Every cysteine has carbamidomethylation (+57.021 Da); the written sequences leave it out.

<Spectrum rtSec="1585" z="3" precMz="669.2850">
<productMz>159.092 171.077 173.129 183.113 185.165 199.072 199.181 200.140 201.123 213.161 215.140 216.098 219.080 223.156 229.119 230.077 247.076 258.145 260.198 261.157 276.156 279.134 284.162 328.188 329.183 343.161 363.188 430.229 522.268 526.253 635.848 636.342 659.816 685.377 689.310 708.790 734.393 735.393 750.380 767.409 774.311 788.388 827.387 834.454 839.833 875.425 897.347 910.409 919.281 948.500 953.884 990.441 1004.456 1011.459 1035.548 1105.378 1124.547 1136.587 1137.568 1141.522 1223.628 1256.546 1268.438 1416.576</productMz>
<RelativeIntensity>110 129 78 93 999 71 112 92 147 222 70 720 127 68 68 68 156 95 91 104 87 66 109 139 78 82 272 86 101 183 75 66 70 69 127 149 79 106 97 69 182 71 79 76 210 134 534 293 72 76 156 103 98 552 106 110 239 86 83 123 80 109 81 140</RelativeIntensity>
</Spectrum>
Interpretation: VLDMMCDHESVYYSEK, 99%
PTMs: only the fixed ones
Chemical formula: C85H128N20O30S3
Precursor error: +3.2 ppm
Bond coverage: 14 of 15
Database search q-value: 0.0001
Measured neutral mass: 2004.833 Da
Fragment ions: a2 (185.165); y14++ (897.347); y3 (363.188); b2 (213.161); y13++ (839.833); y4 (526.253); y12++ (774.311); y15++ (953.884); internal-DM (247.076); y11++ (708.790); internal-LD-CO (201.123); y11 (1416.576); b3 (328.188); y7 (875.425); y5 (689.310); internal-DM-CO (219.080); y9 (1141.522); y10 (1256.546); y8 (1004.456); y2-H2O (258.145); y2 (276.156); y6 (788.388); internal-LD (229.119)

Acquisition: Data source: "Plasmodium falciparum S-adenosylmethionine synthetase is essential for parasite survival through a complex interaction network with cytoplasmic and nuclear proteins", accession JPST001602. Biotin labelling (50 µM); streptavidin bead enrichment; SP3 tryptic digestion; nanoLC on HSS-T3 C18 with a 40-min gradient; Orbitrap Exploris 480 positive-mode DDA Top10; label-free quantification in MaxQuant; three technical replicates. The sample: organism: Plasmodium falciparum; strain: NF54; extract: streptavidin pull-down of biotinylated proteins; method: nanoLC-MS/MS Orbitrap Exploris 480 DDA positive mode. The peptides result from digestion with trypsin. The peptide ions were fragmented by HCD.